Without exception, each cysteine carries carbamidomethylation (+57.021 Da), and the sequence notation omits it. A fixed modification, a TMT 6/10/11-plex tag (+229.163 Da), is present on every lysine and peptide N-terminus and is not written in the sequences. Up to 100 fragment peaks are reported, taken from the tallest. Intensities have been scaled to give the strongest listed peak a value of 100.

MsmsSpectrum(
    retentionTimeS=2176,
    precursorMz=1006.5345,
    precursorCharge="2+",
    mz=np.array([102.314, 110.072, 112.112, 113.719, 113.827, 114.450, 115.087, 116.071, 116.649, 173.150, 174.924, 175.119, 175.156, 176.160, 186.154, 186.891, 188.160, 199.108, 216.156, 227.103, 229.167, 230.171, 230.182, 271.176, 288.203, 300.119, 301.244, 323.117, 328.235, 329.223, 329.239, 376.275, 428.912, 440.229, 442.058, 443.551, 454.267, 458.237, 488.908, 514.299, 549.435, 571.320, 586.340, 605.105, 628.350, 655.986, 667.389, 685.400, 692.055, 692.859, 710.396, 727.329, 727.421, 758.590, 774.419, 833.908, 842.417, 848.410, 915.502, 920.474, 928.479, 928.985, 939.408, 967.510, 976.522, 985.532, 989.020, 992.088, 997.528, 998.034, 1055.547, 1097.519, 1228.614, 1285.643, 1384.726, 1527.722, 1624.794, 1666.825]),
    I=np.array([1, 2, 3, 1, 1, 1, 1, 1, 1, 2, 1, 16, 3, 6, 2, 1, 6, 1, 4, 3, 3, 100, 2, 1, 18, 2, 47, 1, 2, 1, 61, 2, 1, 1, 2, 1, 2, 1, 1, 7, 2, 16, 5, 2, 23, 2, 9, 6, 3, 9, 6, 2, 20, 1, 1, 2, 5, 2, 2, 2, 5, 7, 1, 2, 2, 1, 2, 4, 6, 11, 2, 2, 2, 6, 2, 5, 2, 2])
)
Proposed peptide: VPSDSSLGTPDGRPELR
Match probability: 90%
Close rivals: n/a
Molecular formula: C82[13C]4H143N24[15N]O30
Precursor error: +0.4 ppm
Intensity explained: 70%
Bonds covered: 7 of 16
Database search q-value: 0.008
Protein match: Cdc42-interacting protein 4 (Trip10, Q8CJ53)
Precursor neutral mass: 2011.054 Da
Fragment matches:
175.12	y(1)
199.11	internal-TP
227.10	internal-PE
230.17	intact tag
271.18	y(2)-NH3
288.20	y(2)
300.12	internal-PSD
301.24	a(1)
329.24	b(1)
514.30	y(4)
628.35	b(4)
692.86	y(13)²⁺
710.40	y(6)-NH3
727.42	y(6)
833.91	y(16)-NH3²⁺
842.42	y(16)²⁺
915.50	b(7)
997.53	p-H2O²⁺
998.03	p-H2O²⁺ 13C
1285.64	b(11)
1384.73	y(13)

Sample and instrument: Species of origin: Mus musculus. The sample: strain: C57BL/6 background; material: tibialis anterior muscle; health: mixed: healthy and Duchenne muscular dystrophy models; time: 16 weeks of age; multiplexed genotypes: wild type, mdx, mdx52 (3 mice each); fraction: IEF fraction 40. Digestion enzyme: trypsin. Spectra were acquired by HCD fragmentation; the instrument was Q Exactive.